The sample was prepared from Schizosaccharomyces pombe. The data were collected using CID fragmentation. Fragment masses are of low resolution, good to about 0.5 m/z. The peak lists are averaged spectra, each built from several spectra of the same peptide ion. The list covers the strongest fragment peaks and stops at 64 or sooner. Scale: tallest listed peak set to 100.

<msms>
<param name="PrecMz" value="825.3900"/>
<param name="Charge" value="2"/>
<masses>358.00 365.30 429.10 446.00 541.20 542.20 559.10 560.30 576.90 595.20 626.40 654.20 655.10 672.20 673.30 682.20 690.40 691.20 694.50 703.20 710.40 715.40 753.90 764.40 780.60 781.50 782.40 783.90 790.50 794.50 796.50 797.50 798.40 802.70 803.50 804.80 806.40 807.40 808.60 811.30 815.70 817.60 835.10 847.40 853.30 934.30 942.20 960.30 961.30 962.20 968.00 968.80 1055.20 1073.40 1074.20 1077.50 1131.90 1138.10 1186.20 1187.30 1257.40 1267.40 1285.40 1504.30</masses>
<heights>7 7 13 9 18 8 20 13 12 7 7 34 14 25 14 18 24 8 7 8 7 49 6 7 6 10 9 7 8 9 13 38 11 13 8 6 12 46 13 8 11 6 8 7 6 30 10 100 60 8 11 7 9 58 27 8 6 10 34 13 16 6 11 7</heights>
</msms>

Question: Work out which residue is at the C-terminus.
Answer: K, lysine.

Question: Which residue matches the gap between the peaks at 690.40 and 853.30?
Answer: Difference 162.90, in line with tyrosine (Y) (residue mass 163.06).

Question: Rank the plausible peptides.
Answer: STGFALIYDSTESMK 0.99

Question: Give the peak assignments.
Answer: 595.20: y5+; 682.20: y6+; 797.50: y7+; 960.30: y8+; 1073.40: y9+; 1186.20: y10+; 1257.40: y11+; 690.40: b7+; 853.30: b8+; 1285.40: b12+; 942.20: y8-H2O+; 446.00: b5-H2O+; 559.10: b6-H2O+; 672.20: b7-H2O+; 1267.40: b12-H2O+; 1055.20: b10+ or y9-H2O+; 673.30: b7-H2O+ isotope; 798.40: y7+ isotope; 961.30: y8+ isotope; 1187.30: y10+ isotope

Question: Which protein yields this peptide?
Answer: Small ribosomal subunit protein eS24B (rps2402, O59865), residues 69 to 83.

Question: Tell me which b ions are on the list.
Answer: b7, b8 and b12.

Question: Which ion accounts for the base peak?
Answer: m/z 960.30 corresponds to y8+, i.e. the last 8 residues (YDSTESMK), charge 1+.

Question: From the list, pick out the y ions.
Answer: y5, y6, y7, y8, y9, y10 and y11.